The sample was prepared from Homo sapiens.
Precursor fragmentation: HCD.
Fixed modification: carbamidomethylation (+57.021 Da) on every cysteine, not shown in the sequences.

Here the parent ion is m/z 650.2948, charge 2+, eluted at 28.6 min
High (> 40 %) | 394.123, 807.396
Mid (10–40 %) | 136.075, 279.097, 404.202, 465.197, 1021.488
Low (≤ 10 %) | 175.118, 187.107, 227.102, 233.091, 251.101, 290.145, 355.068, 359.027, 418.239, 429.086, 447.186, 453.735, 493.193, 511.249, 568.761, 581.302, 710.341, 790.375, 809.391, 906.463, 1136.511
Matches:
1. YDDVPEYKDR: 99%
Modifications: none; Chemical formula: C57H82N14O21; Calculated mass: 1298.5779 Da; Intensity explained: 93%; Bonds covered: 9 of 9; Source protein: CD166 antigen (ALCAM, Q13740); Position in protein: 80-89; Organism: Homo sapiens
Peaks accounted for: 136.08 = immonium Y; 175.12 = y1; 227.10 = int PE; 251.10 = a2; 279.10 = b2; 290.15 = y2; 394.12 = b3; 404.20 = y6^2; 418.24 = y3; 453.74 = y7^2; 465.20 = a4; 493.19 = b4; 511.25 = y8^2; 568.76 = y9^2; 581.30 = y4; 710.34 = y5; 790.38 = y6-NH3; 807.40 = y6; 906.46 = y7; 1021.49 = y8; 1136.51 = y9